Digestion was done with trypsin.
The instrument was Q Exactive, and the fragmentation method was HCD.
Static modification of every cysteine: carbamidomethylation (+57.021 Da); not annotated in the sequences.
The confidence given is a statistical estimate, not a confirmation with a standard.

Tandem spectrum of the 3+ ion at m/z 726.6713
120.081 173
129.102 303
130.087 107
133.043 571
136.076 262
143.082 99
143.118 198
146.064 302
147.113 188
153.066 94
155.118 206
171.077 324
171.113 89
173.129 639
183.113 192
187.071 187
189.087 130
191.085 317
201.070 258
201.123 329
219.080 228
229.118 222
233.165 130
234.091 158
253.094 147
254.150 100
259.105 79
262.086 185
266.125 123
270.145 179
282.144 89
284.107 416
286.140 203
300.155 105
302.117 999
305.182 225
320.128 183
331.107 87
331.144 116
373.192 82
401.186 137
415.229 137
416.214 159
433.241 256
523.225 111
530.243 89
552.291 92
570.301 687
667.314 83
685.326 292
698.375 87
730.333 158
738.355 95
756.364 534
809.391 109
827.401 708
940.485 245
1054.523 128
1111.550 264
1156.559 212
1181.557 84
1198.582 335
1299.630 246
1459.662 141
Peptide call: MSTVEGICTSGNLAADHQGTK via the M+1 peak
Est. probability: 0.99
Other possibilities: none
PTMs: only the fixed ones; Molecular formula: C87H145N27O34S2; Calculated monoisotopic mass: 2175.9889 Da; Matched intensity: 82%; Bonds covered: 15 of 20; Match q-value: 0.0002; Residues whose order the peaks leave open: M1-S2, V4-I7, G19-T20
Annotation:
- y1-18, 129.10
- y1-17, 130.09
- imm. C(cam), 133.04
- internal AA, 143.08
- internal GI-28, 143.12
- y1, 147.11
- internal ST-18, 171.08
- internal GI, 171.11
- internal TV-28, 173.13
- internal TV-18, 183.11
- internal EG, 187.07
- internal ST, 189.09
- a2, 191.09
- b2-18, 201.07
- internal TV, 201.12
- b2, 219.08
- internal VE, 229.12
- internal CT-28, 234.09
- internal DH, 253.09
- internal SGN, 259.11
- internal CT, 262.09
- internal HQ, 266.13
- internal EGI-18, 282.14
- internal VEG, 286.14
- internal EGI, 300.16
- b3-18, 302.12
- y3, 305.18
- b3, 320.13
- internal GIC, 331.14
- b4-18, 401.19
- y4-18, 415.23
- y4-17, 416.21
- y4, 433.24
- y5-18, 552.29
- y5, 570.30
- y6-18, 667.31
- y6, 685.33
- y14^2, 730.33
- y7-18, 738.36
- y7, 756.36
- y8-18, 809.39
- y8, 827.40
- y9, 940.49
- y10, 1054.52
- y11, 1111.55
- y12-17, 1181.56
- y12, 1198.58
- y13, 1299.63
- y14, 1459.66